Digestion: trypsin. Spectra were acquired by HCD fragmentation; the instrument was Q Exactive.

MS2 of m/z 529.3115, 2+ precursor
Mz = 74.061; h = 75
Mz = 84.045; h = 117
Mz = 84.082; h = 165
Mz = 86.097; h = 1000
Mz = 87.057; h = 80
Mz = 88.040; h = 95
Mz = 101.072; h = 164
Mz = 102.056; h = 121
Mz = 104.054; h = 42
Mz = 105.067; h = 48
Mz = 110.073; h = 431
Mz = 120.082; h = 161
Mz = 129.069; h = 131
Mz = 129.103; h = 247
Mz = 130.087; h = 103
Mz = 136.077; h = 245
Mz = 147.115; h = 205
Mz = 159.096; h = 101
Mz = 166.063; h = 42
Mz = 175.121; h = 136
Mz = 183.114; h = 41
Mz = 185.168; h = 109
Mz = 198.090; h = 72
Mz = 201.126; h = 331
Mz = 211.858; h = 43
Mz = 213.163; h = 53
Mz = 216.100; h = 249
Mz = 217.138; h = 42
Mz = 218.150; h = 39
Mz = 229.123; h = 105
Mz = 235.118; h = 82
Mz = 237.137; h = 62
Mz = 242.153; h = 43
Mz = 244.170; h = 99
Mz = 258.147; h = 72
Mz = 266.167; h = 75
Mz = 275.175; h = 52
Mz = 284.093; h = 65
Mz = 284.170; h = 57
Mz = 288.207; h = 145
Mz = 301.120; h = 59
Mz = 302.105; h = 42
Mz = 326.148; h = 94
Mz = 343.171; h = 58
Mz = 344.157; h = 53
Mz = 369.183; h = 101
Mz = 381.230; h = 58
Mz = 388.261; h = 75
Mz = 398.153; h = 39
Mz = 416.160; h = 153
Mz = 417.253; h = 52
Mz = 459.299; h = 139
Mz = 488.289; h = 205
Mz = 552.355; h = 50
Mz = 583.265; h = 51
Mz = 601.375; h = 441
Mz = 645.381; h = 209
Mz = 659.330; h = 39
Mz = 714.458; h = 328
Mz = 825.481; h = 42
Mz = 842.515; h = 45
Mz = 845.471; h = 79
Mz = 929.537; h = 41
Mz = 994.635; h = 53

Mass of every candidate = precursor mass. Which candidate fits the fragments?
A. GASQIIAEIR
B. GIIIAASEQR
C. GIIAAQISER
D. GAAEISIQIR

Answer: A (GASQIIAEIR). The b and y ion matches total 10 for A, 1 for B, 1 for C and 3 for D.

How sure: high
Identified fragments: 84.05 is E-H2O immonium, 86.10 is L/I immonium, 101.07 is a2, 102.06 is E immonium, 129.07 is b2, 175.12 is y1, 198.09 is b3-H2O, 216.10 is b3, 288.21 is y2, 326.15 is b4-H2O, 344.16 is b4, 417.25 is y3, 488.29 is y4, 601.38 is y5, 714.46 is y6, 825.48 is y7-NH3, 842.52 is y7, 929.54 is y8